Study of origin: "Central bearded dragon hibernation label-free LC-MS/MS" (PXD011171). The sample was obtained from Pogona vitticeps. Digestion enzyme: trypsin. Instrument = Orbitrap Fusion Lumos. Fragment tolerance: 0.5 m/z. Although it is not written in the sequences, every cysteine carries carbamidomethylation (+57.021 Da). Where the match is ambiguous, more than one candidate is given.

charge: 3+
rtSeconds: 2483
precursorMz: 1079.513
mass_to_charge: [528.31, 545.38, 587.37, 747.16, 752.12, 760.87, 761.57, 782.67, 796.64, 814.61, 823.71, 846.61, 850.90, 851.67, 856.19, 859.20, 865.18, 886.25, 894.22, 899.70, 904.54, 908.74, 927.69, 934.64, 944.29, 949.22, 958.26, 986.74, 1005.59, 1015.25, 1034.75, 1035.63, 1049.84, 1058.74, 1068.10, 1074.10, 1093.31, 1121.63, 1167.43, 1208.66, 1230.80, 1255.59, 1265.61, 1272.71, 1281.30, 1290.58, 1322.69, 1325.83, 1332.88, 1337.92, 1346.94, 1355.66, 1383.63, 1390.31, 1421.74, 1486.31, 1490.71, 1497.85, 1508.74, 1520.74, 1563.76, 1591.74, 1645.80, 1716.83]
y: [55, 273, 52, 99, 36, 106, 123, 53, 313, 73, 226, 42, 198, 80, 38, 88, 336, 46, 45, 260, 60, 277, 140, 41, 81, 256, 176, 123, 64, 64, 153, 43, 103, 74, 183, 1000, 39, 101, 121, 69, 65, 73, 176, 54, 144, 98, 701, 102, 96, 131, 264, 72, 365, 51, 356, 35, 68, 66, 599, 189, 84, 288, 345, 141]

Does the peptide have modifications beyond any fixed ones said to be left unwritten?
No.

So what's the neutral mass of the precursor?
The calculation (m/z − 1.00728) × 3 returns 3235.517 Da.

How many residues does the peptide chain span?
It contains 30 residues.

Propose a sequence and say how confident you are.
SRTIESTETYSQHAHSVGGSSSTSTIPICR
Probability correct: 98%

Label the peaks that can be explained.
545.38 is y4, 1121.63 is y10, 1208.66 is y11, 1265.61 is y12, 1322.69 is y13, 1421.74 is y14, 1508.74 is y15, 1645.80 is y16, 823.71 is y16^2, 1716.83 is y17, 859.20 is y17^2, 927.69 is y18^2, 1167.43 is y22^2, 1325.83 is y25^2, 1390.31 is y26^2, 587.37 is b5, 904.54 is b8, 1005.59 is b9, 1255.59 is b11, 1383.63 is b12, 1520.74 is b13, 760.87 is b13^2, 1591.74 is b14, 796.64 is b14^2, 865.18 is b15^2, 908.74 is b16^2, 958.26 is b17^2, 986.74 is b18^2, 1015.25 is b19^2, 1058.74 is b20^2, 1290.58 is b25^2, 1346.94 is b26^2, 528.31 is y4-NH3, 1490.71 is y15-H2O, 899.70 is b16-H2O^2, 949.22 is b17-H2O^2, 1281.30 is b25-H2O^2, 1355.66 is a12, 1563.76 is a14